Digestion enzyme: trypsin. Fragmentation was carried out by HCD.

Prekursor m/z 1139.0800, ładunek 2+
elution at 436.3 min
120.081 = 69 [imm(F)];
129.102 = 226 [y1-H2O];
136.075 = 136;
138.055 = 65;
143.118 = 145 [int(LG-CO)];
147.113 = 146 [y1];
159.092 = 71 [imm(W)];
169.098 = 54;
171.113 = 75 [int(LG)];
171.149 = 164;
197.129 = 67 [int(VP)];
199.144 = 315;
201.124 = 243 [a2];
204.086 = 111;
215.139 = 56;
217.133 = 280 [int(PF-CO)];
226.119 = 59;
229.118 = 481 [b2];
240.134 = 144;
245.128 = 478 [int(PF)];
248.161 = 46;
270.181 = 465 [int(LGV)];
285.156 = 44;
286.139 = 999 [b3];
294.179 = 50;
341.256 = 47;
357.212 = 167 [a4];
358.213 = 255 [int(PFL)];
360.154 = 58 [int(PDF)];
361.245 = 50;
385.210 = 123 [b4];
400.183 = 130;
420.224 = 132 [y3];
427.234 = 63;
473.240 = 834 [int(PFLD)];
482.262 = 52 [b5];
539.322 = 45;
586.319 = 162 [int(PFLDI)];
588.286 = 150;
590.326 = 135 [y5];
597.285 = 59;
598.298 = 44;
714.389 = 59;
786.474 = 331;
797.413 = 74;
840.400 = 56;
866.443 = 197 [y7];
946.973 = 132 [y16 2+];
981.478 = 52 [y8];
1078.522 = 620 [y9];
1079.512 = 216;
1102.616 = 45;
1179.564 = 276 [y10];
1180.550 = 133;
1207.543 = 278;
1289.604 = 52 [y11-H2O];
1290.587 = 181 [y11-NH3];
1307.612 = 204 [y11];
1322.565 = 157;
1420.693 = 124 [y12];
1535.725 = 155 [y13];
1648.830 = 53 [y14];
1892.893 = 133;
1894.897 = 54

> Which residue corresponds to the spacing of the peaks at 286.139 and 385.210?
A gap of 99.071 fits valine (V), residue mass 99.068.

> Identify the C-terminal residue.
K, that is, lysine.

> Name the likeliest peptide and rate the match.
DLGVPFLDIQTPDFEGLSWK
Confidence: almost certain, 99%

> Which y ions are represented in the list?
y1, y3, y5, y7, y8, y9, y10, y11, y12, y13, y14 and y16.

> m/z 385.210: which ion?
m/z 385.210 is b4: the first 4 residues (DLGV), charge 1+.

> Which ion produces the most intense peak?
m/z: 286.139 | Ion: b3 | Description: the first 3 residues (DLG), charge 1+

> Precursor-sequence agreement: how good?
Theoretical m/z = 1139.0755, thus error = +3.9 ppm.